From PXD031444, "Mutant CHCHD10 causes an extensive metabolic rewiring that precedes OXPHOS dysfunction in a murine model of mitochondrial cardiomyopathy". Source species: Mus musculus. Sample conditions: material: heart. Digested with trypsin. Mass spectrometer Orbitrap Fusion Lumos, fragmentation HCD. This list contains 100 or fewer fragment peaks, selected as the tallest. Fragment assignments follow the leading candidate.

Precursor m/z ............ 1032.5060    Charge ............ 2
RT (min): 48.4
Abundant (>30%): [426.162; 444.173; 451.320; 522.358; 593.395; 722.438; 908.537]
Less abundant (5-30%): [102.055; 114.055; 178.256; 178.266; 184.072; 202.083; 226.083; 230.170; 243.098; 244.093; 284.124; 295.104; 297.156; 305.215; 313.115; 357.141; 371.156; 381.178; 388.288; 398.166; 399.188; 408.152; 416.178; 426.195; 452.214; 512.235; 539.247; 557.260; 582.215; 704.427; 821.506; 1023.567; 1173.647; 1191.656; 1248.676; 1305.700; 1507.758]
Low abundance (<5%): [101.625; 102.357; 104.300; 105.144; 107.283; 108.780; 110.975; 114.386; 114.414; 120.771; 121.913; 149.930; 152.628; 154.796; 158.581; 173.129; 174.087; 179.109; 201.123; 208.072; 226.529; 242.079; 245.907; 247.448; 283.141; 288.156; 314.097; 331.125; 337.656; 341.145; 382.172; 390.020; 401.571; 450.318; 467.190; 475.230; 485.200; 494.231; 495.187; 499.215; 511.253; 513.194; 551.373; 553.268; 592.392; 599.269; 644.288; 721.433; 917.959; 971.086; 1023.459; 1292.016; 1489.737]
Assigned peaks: 451.320 is y1 +K(+304.21); 522.358 is y2 +A; 593.395 is y3 +A; 722.438 is y4 +E; 821.506 is y5 +V; 908.537 is y6 +S; 1023.567 is y7 +D; 1191.656 is y9 +PA; 1248.676 is y10 +G; 1305.700 is y11 +G; 1507.758 is y13 +SD; 114.055 is b1 +(+42.01)-A; 243.098 is b2 +E; 357.141 is b3 +N; 444.173 is b4 +S; 557.260 is b5 +L; 644.288 is b6 +S; 704.427 is y4-H2O; 1173.647 is y9-H2O; 1489.737 is y13-H2O; 426.162 is b4-H2O; 539.247 is b5-H2O; 416.178 is a4; 173.129 is SL-CO internal; 174.087 is NS-CO internal; 184.072 is NS-H2O internal; 201.123 is SL internal; 202.083 is NS internal; 226.083 is EN-H2O internal; 244.093 is EN internal; 283.141 is GGPA internal; 284.124 is PAD internal; 288.156 is SLS internal; 313.115 is ENS-H2O internal; 331.125 is ENS internal; 341.145 is GPAD internal; 371.156 is PADS internal; 599.269 is PADSVE internal; 102.055 is E immonium; 305.215 is whole tag
Likeliest peptide: (+42.01)-AENSLSDGGPADSVEAAK(+304.21)
Confidence: confident
Modifications: acetylation on the N-terminus and a TMTpro tag on K18; Formula: C79[13C]7H139N21[15N]2O35; Calculated monoisotopic mass: 2062.9979 Da; Share of listed intensity explained: 75%; Cleavages seen: 16 of 17; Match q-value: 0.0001; Species: Mus musculus; Residues whose order the peaks leave open: P10-A11